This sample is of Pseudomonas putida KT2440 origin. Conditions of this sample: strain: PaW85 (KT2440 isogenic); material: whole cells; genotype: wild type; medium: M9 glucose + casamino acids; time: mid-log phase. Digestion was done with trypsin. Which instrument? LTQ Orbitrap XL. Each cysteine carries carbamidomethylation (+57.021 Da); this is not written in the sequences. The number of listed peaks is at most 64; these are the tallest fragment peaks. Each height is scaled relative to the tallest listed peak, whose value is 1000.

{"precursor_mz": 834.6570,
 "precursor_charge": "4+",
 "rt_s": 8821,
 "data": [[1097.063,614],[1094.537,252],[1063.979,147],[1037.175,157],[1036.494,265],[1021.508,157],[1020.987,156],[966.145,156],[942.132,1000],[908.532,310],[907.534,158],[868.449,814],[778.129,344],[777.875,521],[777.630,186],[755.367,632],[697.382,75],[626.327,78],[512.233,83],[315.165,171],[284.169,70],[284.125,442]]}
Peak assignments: int(PDA) 284.13 | y2 284.17 | b5 512.23 | y5 626.33 | y6 755.37 | y27 4+ 777.63 | y27 4+ isotope 777.88 | y27 4+ 2nd isotope 778.13 | y7 868.45 | y24 3+ 942.13 | y27 3+ 1036.49 | y19 2+ 1097.06
Proposed peptide: IDPDAPNEQYPVGERETVTDQLLEDQVHK - fairly high
Modifications: none; Calculated mass: 3334.5953 Da; Precursor mass error: +1.1 ppm; Order not shown by the fragments: I1-D2, P3-A5, P6-Y10, P11-L22, D25-V27, H28-K29